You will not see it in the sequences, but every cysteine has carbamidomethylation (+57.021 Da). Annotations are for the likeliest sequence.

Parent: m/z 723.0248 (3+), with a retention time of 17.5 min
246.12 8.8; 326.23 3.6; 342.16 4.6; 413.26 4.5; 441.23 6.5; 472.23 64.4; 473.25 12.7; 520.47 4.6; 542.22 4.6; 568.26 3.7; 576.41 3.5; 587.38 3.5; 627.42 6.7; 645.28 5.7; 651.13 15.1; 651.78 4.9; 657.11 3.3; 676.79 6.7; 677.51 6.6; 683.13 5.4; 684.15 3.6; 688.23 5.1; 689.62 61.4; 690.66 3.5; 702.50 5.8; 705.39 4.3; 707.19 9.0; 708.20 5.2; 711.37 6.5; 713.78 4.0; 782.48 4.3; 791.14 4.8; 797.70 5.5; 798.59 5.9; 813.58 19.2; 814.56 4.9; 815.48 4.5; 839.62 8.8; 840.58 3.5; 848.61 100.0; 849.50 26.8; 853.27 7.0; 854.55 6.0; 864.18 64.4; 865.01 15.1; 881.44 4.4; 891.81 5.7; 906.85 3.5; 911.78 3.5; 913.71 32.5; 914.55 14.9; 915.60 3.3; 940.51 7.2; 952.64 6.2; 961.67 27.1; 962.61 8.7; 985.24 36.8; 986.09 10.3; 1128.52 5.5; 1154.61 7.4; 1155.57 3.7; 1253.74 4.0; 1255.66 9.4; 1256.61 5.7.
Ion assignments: no assignments
Ranked matches: unidentified
Precursor neutral mass: 2166.053 Da

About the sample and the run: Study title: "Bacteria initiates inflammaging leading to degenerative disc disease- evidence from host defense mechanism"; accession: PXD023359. The sample originates from Homo sapiens. Recorded for this sample: clinical group: herniated disc. Enzymatic digestion was performed using trypsin. For these measurements the instrument was LTQ Orbitrap Velos and fragmentation was done by CID. Fragment tolerance: 0.5 m/z.